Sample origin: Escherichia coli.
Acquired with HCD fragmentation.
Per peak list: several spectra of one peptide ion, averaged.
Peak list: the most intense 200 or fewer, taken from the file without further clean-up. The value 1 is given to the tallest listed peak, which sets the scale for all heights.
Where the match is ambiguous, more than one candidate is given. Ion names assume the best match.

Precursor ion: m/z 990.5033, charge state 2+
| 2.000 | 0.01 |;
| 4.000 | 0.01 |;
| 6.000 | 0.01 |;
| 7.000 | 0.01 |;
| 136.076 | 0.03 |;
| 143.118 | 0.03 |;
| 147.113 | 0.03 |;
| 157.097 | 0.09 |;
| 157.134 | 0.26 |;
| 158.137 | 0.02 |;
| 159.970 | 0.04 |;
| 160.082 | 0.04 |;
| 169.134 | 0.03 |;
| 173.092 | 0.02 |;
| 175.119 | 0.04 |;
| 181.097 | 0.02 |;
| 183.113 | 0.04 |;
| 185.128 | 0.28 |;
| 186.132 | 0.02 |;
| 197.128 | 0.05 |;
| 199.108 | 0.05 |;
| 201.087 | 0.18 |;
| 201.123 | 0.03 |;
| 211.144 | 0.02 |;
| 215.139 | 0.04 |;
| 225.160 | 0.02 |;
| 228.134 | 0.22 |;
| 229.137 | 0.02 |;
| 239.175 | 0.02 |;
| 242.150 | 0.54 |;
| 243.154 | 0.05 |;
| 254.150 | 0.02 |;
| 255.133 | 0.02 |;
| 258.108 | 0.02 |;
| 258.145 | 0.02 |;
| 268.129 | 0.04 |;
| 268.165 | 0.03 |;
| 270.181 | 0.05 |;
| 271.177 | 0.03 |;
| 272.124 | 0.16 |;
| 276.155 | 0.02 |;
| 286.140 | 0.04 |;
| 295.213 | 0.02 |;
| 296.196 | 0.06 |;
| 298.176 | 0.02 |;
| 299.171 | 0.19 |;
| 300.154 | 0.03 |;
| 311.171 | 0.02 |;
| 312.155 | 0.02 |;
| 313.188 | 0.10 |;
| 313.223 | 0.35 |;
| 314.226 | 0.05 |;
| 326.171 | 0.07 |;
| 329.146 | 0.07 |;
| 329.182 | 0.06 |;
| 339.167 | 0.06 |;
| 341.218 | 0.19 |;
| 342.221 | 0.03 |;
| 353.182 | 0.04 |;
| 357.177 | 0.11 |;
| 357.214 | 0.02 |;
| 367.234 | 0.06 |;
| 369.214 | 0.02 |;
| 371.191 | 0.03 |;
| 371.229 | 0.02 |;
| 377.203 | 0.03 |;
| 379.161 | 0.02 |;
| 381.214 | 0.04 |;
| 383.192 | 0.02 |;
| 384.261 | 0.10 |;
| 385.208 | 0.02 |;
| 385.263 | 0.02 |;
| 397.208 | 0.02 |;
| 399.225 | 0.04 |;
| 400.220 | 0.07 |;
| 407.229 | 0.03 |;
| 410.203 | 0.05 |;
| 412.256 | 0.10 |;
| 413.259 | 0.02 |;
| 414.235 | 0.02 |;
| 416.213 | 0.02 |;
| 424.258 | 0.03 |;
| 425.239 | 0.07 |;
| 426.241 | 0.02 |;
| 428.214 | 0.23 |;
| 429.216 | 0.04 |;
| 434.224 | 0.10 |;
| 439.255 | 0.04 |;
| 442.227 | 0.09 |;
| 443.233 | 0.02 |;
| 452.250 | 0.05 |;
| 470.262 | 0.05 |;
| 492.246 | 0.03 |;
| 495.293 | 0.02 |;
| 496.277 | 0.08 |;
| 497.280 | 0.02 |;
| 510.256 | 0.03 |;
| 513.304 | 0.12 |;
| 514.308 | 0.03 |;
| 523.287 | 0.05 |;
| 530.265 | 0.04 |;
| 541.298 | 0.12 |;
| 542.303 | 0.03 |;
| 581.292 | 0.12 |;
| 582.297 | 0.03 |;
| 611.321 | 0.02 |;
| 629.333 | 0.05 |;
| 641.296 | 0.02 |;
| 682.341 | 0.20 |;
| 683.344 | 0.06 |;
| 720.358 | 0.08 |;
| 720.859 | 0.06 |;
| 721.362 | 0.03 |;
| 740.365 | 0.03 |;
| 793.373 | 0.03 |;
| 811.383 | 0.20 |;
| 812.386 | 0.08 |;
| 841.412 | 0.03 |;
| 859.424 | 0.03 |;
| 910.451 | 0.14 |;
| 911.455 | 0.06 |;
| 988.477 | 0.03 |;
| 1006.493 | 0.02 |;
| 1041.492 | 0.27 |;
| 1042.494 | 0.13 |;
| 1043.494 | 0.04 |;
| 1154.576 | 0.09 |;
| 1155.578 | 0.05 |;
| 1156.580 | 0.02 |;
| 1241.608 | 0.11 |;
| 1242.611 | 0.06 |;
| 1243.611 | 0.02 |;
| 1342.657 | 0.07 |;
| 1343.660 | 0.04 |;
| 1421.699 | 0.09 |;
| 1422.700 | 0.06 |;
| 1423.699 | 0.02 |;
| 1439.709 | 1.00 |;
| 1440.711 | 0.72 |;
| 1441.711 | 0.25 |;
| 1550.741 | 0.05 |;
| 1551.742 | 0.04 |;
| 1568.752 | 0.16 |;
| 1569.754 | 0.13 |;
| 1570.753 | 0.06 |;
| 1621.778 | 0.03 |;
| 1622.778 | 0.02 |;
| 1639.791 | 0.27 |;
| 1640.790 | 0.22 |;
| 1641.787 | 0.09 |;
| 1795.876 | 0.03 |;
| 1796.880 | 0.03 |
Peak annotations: y1+ = 147.11; int(GV) = 157.10; a2+ = 157.13; a2+ isotope = 158.14; int(AE-CO) = 173.09; int(PT-H2O) = 181.10; int(SI-H2O) = 183.11; b2+ = 185.13; b2+ isotope = 186.13; int(PT) = 199.11; int(AE) = 201.09; int(SI) = 201.12; int(GVA) = 228.13; int(GVA) isotope = 229.14; b3+ = 242.15; b3+ isotope = 243.15; y2-H2O+ = 258.15; int(PTS-H2O) = 268.13; int(IGV) = 270.18; y2+ = 276.16; int(PTS) = 286.14; int(VAE) = 300.15; a4+ = 313.22; a4+ isotope = 314.23; b4+ = 341.22; b4+ isotope = 342.22; int(GVAE) = 357.18; y3+ = 377.20; a5+ = 384.26; a5+ isotope = 385.26; int(VAEP) = 397.21; int(PTSI) = 399.23; b5+ = 412.26; b5+ isotope = 413.26; y4-H2O+ = 416.21; y4+ = 434.22; a6+ = 513.30; a6+ isotope = 514.31; b6-H2O+ = 523.29; int(PTSIM) = 530.27; b6+ = 541.30; b6+ isotope = 542.30; y5+ = 581.29; y5+ isotope = 582.30; int(PTSIMV) = 629.33; y6+ = 682.34; y6+ isotope = 683.34; y13++ = 720.36; y13++ isotope = 720.86; y13++ 2nd isotope = 721.36; y7-H2O+ = 793.37; y7+ = 811.38; y7+ isotope = 812.39; y8+ = 910.45; y8+ isotope = 911.46; y9+ = 1041.49; y9+ isotope = 1042.49; y9+ 2nd isotope = 1043.49; y10+ = 1154.58; y10+ isotope = 1155.58; y10+ 2nd isotope = 1156.58; y11+ = 1241.61; y11+ isotope = 1242.61; y11+ 2nd isotope = 1243.61; y12+ = 1342.66; y12+ isotope = 1343.66; y13-H2O+ = 1421.70; y13-H2O+ isotope = 1422.70; y13-H2O+ 2nd isotope = 1423.70; y13+ = 1439.71; y13+ isotope = 1440.71; y13+ 2nd isotope = 1441.71; y14-H2O+ = 1550.74; y14-H2O+ isotope = 1551.74; y14+ = 1568.75; y14+ isotope = 1569.75; y14+ 2nd isotope = 1570.75; y15-H2O+ = 1621.78; y15-H2O+ isotope = 1622.78; y15+ = 1639.79; y15+ isotope = 1640.79; y15+ 2nd isotope = 1641.79; y17+ = 1795.88; y17+ isotope = 1796.88
Best match: AIGVAEPTSIMVETFGTEK
Match confidence: 0.99
Calculated monoisotopic mass: 1978.9921 Da | Explained intensity: 76% | Cleavages seen: 17 of 18 | Taxon: Escherichia coli